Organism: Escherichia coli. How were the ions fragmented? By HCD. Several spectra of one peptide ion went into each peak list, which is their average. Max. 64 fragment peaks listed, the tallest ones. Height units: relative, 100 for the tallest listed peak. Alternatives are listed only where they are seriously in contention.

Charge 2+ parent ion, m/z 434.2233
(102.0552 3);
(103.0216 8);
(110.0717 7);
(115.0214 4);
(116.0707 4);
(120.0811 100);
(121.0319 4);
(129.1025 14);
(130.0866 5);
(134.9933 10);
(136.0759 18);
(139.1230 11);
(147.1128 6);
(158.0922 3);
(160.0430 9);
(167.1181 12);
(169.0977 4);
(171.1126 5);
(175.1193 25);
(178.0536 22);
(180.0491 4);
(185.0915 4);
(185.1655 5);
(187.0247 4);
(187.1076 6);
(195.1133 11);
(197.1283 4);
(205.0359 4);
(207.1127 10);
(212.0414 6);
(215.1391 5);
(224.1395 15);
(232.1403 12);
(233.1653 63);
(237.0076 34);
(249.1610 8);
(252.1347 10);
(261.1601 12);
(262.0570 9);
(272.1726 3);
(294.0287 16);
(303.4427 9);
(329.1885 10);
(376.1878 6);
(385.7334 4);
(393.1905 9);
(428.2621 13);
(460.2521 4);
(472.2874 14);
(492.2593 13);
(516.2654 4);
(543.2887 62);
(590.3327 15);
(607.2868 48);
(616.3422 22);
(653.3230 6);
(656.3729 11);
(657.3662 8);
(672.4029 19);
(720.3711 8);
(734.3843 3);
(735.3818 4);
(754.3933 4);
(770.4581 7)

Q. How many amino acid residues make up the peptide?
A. Length: 7 residues.

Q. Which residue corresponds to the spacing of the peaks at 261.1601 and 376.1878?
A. The gap comes to 115.0277. The residue that fits is aspartate (D), residue mass 115.0269.

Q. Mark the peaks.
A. 175.1193 is y1+ +R | 393.1905 is y3+ +AM[Oxidation] | 492.2593 is y4+ +V | 607.2868 is y5+ +D | 720.3711 is y6+ +L | 261.1601 is b2+ +FL | 376.1878 is b3+ +D | 158.0922 is y1-NH3+ | 329.1885 is y3-CH4SO+ | 428.2621 is y4-CH4SO+ | 543.2887 is y5-CH4SO+ | 656.3729 is y6-CH4SO+ | 233.1653 is a2+ | 120.0811 is Imm-F | 657.3662 is y6-CH4SO+ 13C

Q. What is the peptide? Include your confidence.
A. FLDVAM[Oxidation]R
Posterior probability: 99%

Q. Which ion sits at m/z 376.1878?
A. That's b3+ at m/z 376.1878, in other words the first 3 residues (FLD), charge 1+.

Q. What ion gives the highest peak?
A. The ion Imm-F accounts for m/z 120.0811: the immonium ion of phenylalanine.